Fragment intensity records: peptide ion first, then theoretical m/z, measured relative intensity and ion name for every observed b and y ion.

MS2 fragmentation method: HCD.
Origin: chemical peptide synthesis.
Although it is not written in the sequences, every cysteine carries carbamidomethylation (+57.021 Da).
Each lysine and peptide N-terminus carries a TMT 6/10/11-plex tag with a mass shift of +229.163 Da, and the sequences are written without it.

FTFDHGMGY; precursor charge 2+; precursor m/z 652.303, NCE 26
182.0812	20	y1
239.1026	80	y2
370.1431	30	y3
377.2386	20	b1
427.1646	40	y4
439.2239	230	b5++
467.7346	999	b6++
533.2549	430	b7++
561.7656	509	b8++
564.2235	70	y5
625.3547	30	b3
679.2504	20	y6
740.3817	360	b4
877.4406	210	b5
927.3665	20	y8
934.4620	90	b6

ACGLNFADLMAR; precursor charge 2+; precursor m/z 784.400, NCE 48
175.1190	899	y1
246.1561	180	y2
301.2073	430	b1
377.1966	100	y3
461.2380	280	b2
490.2806	999	y4
518.2595	609	b3
605.3076	80	y5
631.3435	350	b4
676.3447	50	y6
745.3864	609	b5
823.4131	50	y7
892.4548	80	b6
1078.5189	240	b8

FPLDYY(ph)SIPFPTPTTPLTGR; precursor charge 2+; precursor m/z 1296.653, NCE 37
175.1190	80	y1
232.1404	60	y2
333.1881	50	y3
377.2386	999	b1
474.2914	80	b2
543.3250	320	y5
587.3754	120	b3
644.3726	70	y6
702.4024	669	b4
842.4730	290	y8
865.4657	90	b5
943.5208	40	y9
1040.5735	220	y10
1108.4954	50	b6
1187.6418	40	y11
1195.5275	90	b7
1284.6947	529	y12
1308.6115	60	b8
1484.8108	40	y14
1552.7327	40	b10
1847.8859	30	b13

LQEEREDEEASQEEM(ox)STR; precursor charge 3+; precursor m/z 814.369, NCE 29
175.1190	154	y1
276.1666	77	y2
343.2543	154	b1
363.1987	77	y3
443.2532	77	b5++
471.3128	77	b2
510.2341	77	y4
565.2880	999	b7++
600.3555	384	b3
629.8093	230	b8++
639.2767	77	y5
694.3306	307	b9++
729.3980	154	b4
729.8491	154	b10++
773.3652	77	b11++
837.3944	154	b12++
901.9157	307	b13++
921.3763	154	y15++
966.4370	384	b14++
983.4099	77	y8
1054.4470	77	y9
1312.5321	154	y11

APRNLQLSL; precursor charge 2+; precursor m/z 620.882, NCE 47
132.1019	260	y1
219.1339	370	y2
301.2073	999	b1
334.7057	370	b4++
391.2477	160	b5++
398.2601	50	b2
455.2770	420	b6++
511.8191	30	b7++
554.3612	50	b3
555.3351	30	b8++
668.4041	50	b4
781.4882	90	b5
909.5468	70	b6
940.5574	90	y8

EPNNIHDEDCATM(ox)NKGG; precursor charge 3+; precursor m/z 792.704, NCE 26
359.2128	333	b1
467.7508	500	b6++
525.2643	666	b7++
589.7856	666	b8++
604.3616	333	y4
647.2991	999	b9++
684.3514	333	b4
727.3144	666	b10++
751.3970	333	y5
762.8329	666	b11++
790.3375	500	y12++
797.4355	666	b5
813.3568	333	b12++
852.4446	500	y6
886.8745	166	b13++
923.4818	166	y7
1083.5125	333	y8

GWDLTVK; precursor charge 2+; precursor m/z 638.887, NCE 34
287.1917	180	b1
376.2757	440	y1
473.2710	140	b2
475.3441	200	y2
576.3918	250	y3
588.2979	999	b3
689.4759	719	y4
701.3820	170	b4
802.4297	250	b5
804.5028	190	y5
901.4981	170	b6
990.5822	80	y6